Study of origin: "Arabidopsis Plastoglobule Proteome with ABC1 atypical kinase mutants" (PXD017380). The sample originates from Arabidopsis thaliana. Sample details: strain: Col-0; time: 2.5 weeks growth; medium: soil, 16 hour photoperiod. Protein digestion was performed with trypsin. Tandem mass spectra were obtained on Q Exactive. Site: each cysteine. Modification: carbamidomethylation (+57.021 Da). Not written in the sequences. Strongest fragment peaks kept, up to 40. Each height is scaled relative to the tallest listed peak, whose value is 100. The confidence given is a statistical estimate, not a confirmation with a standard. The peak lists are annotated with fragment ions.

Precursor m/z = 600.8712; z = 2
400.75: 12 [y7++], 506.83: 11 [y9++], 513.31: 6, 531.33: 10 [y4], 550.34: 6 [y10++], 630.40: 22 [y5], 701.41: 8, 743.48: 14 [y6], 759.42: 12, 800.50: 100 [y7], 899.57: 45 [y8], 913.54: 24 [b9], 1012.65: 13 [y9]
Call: TSLVGIVKDIR [firm]
Share of listed intensity explained: 91%; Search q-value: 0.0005; Residues the ladder does not order: K8-D9, I10-R11